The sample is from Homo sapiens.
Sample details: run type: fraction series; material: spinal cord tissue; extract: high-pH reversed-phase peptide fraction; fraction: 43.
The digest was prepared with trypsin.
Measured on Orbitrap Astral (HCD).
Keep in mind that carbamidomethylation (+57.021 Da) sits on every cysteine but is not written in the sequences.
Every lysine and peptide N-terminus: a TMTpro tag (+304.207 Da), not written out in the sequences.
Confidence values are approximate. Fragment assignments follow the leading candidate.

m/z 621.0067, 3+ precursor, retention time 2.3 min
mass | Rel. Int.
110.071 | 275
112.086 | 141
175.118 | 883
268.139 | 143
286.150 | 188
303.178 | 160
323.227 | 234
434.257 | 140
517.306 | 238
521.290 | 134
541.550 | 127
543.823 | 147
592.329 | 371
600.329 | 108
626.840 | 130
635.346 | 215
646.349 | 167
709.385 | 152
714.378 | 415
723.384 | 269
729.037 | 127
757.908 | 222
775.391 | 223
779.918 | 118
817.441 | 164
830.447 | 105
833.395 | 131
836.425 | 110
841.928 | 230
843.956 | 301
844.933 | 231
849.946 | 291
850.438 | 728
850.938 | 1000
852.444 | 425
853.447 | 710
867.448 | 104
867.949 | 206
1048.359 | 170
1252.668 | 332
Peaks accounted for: 175.118 y1 +R; 303.178 y2 +Q; 517.306 y4 +TL; 646.349 y5 +E; 775.391 y6 +E; 635.346 y11(2+); 714.378 y13(2+) +SA; 434.257 b1 +E; 521.290 b2 +S; 592.329 b3 +A; 817.441 b6 +PGA; 543.823 b8(2+) +LR; 723.384 b11(2+) +EET; 779.918 b12(2+) +L; 843.956 b13(2+) +Q; 286.150 y2-NH3; 1252.668 y11-NH3; 626.840 y11-NH3(2+); 112.086 immonium R-NH3
Possible peptides: {"ESAPGALREETLQR": "99%"}
PTMs: only the fixed ones
Monoisotopic mass: 1860.0026 Da
Explained intensity: 45%
Backbone bonds with an ion: 10 of 13
Species: Homo sapiens
Neutral mass: 1859.998 Da
Order not fixed by the main ion series: P4-A6, L7-R8